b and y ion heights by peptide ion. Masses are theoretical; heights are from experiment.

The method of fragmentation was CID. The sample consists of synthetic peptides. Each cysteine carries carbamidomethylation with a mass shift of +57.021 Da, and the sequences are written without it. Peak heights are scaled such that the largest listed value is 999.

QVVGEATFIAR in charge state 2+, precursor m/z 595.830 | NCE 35
1062.594=8 "y10"
1016.541=35 "b10"
963.526=713 "y9"
945.504=36 "b9"
864.457=739 "y8"
832.420=31 "b8"
807.436=164 "y7"
685.352=34 "b7"
678.393=999 "y6"
607.356=515 "y5"
584.304=84 "b6"
531.801=42 "y10^2"
513.267=102 "b5"
506.309=382 "y4"
482.267=514 "y9^2"
432.732=36 "y8^2"
404.222=11 "y7^2"
384.224=25 "b4"
359.240=251 "y3"
339.700=7 "y6^2"
327.203=145 "b3"
304.182=10 "y5^2"
246.156=186 "y2"
228.134=166 "b2"
175.119=40 "y1"

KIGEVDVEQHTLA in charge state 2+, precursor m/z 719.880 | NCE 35
1310.659=49 "y12"
1236.622=9 "b11"
1197.575=197 "y11"
1140.553=8 "y10"
1135.574=103 "b10"
1011.511=71 "y9"
998.515=153 "b9"
912.442=89 "y8"
870.457=161 "b8"
797.415=83 "y7"
741.414=72 "b7"
698.347=80 "y6"
675.357=999 "b12^2"
655.833=35 "y12^2"
642.346=131 "b6"
618.815=939 "b11^2"
599.291=4 "y11^2"
569.304=74 "y5"
568.291=244 "b10^2"
527.319=67 "b5"
441.246=57 "y4"
428.250=37 "b4"
399.211=9 "y7^2"
371.211=2 "b7^2"
304.187=10 "y3"
299.208=6 "b3"
242.186=16 "b2"

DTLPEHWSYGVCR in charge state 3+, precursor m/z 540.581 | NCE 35
1285.585=4 "b11"
1186.516=2 "b10"
1129.495=3 "b9"
1064.473=1 "y8"
966.432=35 "b8"
927.414=22 "y7"
879.400=30 "b7"
752.854=45 "y12^2"
741.335=42 "y6"
702.330=748 "y11^2"
693.320=215 "b6"
654.303=161 "y5"
645.788=999 "y10^2"
643.296=175 "b11^2"
597.261=234 "y9^2"
593.762=185 "b10^2"
565.251=153 "b9^2"
556.261=144 "b5"
532.740=125 "y8^2"
491.239=344 "y4"
464.211=986 "y7^2"
440.203=117 "b7^2"
434.218=110 "y3"
427.219=136 "b4"
371.171=63 "y6^2"
347.164=133 "b6^2"
335.150=44 "y2"
330.166=76 "b3"
246.123=51 "y4^2"
217.082=98 "b2"
175.119=124 "y1"
168.078=3 "y2^2"

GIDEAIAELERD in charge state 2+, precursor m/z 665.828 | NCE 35
1197.611=2 "b11"
1160.543=30 "y10"
1045.516=14 "y9"
1041.510=120 "b10"
916.473=47 "y8"
912.467=129 "b9"
845.436=133 "y7"
799.383=114 "b8"
732.352=316 "y6"
670.341=17 "b7"
661.315=12 "y5"
637.317=11 "y11^2"
599.309=999 "b11^2"
599.304=999 "b6"
532.273=149 "y4"
523.262=5 "y9^2"
486.219=76 "b5"
458.740=2 "y8^2"
423.222=1 "y7^2"
419.188=132 "y3"
415.182=17 "b4"
290.146=81 "y2"
286.140=26 "b3"

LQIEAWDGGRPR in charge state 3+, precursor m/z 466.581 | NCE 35
970.463=1 "b9"
914.459=1 "y8"
913.441=1 "b8"
856.420=4 "b7"
843.422=1 "y7"
741.393=1 "b6"
657.343=1 "y6"
642.826=52 "y11^2"
612.312=1 "b11^2"
578.797=999 "y10^2"
555.314=4 "b5"
542.316=10 "y5"
522.255=224 "y9^2"
485.294=2 "y4"
484.277=5 "b4"
457.733=44 "y8^2"
428.273=1 "y3"
422.215=17 "y7^2"
355.234=26 "b3"
329.175=10 "y6^2"
271.662=39 "y5^2"
243.151=18 "y4^2"
242.150=152 "b2"
175.119=1 "y1"

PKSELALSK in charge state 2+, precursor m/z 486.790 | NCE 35
875.520=78 "y8"
826.467=104 "b8"
747.425=999 "y7"
739.435=116 "b7"
660.393=89 "y6"
626.351=50 "b6"
555.314=53 "b5"
531.350=87 "y5"
442.230=87 "b4"
438.263=212 "y8^2"
418.266=63 "y4"
374.216=57 "y7^2"
370.221=14 "b7^2"
347.229=46 "y3"
313.187=27 "b3"
278.160=7 "b5^2"
266.179=4 "y5^2"
234.145=62 "y2"
226.155=238 "b2"
147.113=27 "y1"

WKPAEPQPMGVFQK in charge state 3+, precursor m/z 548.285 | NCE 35
1368.677=1 "b12"
1231.614=1 "y11"
1160.577=1 "y10"
1031.534=9 "y9"
934.482=43 "y8"
934.478=43 "b8"
837.425=338 "b7"
806.423=999 "y7"
748.871=32 "b13^2"
728.884=21 "y13^2"
709.370=140 "y6"
709.367=140 "b6"
684.842=34 "b12^2"
664.837=201 "y12^2"
616.311=9 "y11^2"
612.314=243 "b5"
611.308=26 "b11^2"
580.792=17 "y10^2"
578.330=108 "y5"
561.774=8 "b10^2"
533.263=73 "b9^2"
521.308=46 "y4"
516.271=330 "y9^2"
483.271=23 "b4"
467.744=43 "y8^2"
467.743=43 "b8^2"
422.240=31 "y3"
419.216=891 "b7^2"
412.234=23 "b3"
403.715=743 "y7^2"
355.189=72 "y6^2"
355.187=72 "b6^2"
315.182=85 "b2"
306.661=14 "b5^2"
289.668=3 "y5^2"
275.171=5 "y2"
261.158=5 "y4^2"
242.139=7 "b4^2"
211.624=2 "y3^2"
206.621=1 "b3^2"
158.094=2 "b2^2"

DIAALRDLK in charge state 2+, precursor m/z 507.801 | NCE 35
868.489=105 "b8"
786.483=159 "y7"
755.405=999 "b7"
715.446=72 "y6"
644.409=58 "y5"
640.378=63 "b6"
531.325=29 "y4"
484.277=8 "b5"
450.287=182 "y8^2"
434.748=1 "b8^2"
393.745=133 "y7^2"
378.206=1 "b7^2"
375.224=11 "y3"
371.193=23 "b4"
358.227=8 "y6^2"
322.708=1 "y5^2"
320.692=1 "b6^2"
300.155=44 "b3"
260.197=514 "y2"
229.118=64 "b2"
147.113=24 "y1"

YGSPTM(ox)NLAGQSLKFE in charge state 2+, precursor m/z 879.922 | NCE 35
1595.773=6 "y15"
1538.752=13 "y14"
1464.715=127 "b14"
1451.720=25 "y13"
1354.667=57 "y12"
1336.620=234 "b13"
1253.620=76 "y11"
1223.536=87 "b12"
1136.504=203 "b11"
1106.584=101 "y10"
1008.445=55 "b10"
992.541=89 "y9"
951.424=206 "b9"
808.420=619 "y7"
806.395=253 "b15^2"
769.880=341 "y14^2"
767.303=38 "b7"
751.398=76 "y6"
726.364=999 "y13^2"
653.260=119 "b6"
627.313=39 "y11^2"
623.340=347 "y5"
536.308=80 "y4"
506.225=12 "b5"
496.774=17 "y9^2"
440.232=16 "y8^2"
423.224=358 "y3"
405.177=5 "b4"
308.124=24 "b3"
295.129=137 "y2"

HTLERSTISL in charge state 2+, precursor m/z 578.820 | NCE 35
1025.537=22 "b9"
1019.573=463 "y9"
938.505=177 "b8"
918.525=744 "y8"
825.421=70 "b7"
805.441=167 "y7"
724.374=28 "b6"
676.399=97 "y6"
637.342=28 "b5"
520.298=11 "y5"
513.272=999 "b9^2"
510.290=13 "y9^2"
481.241=57 "b4"
469.756=702 "b8^2"
459.766=6 "y8^2"
433.266=3 "y4"
413.214=196 "b7^2"
403.224=3 "y7^2"
362.690=7 "b6^2"
352.198=27 "b3"
332.218=22 "y3"
319.174=6 "b5^2"
239.114=323 "b2"
219.134=145 "y2"

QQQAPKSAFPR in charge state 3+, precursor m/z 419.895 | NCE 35
802.457=3 "y7"
705.404=1 "y6"
681.368=7 "b6"
577.309=84 "y5"
565.309=45 "y10^2"
553.273=7 "b5"
542.283=13 "b10^2"
501.280=230 "y9^2"
493.756=40 "b9^2"
490.277=50 "y4"
456.220=8 "b4"
437.251=608 "y8^2"
420.222=1 "b8^2"
419.240=8 "y3"
401.732=999 "y7^2"
385.183=11 "b3"
384.704=27 "b7^2"
353.206=58 "y6^2"
341.188=15 "b6^2"
289.158=20 "y5^2"
272.172=72 "y2"
257.124=39 "b2"
245.642=3 "y4^2"
210.124=18 "y3^2"
175.119=29 "y1"
136.589=9 "y2^2"

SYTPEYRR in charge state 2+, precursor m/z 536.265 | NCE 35
984.490=2 "y7"
897.410=358 "b7"
821.426=118 "y6"
741.309=3 "b6"
720.379=635 "y5"
623.326=48 "y4"
578.246=82 "b5"
494.283=689 "y3"
492.749=154 "y7^2"
449.209=25 "b7^2"
449.203=25 "b4"
411.217=648 "y6^2"
360.693=999 "y5^2"
352.150=607 "b3"
331.220=81 "y2"
312.167=16 "y4^2"
251.103=429 "b2"
175.119=221 "y1"

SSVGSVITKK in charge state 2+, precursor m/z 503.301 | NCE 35
918.562=4 "y9"
859.488=58 "b9"
831.530=227 "y8"
732.461=999 "y7"
731.393=44 "b8"
675.440=201 "y6"
630.346=32 "b7"
588.408=153 "y5"
517.262=17 "b6"
489.340=293 "y4"
459.785=271 "y9^2"
430.248=34 "b9^2"
418.193=49 "b5"
416.269=914 "y8^2"
376.255=142 "y3"
366.734=91 "y7^2"
338.224=26 "y6^2"
331.161=39 "b4"
294.708=9 "y5^2"
275.208=49 "y2"
274.140=18 "b3"
175.071=59 "b2"
147.113=36 "y1"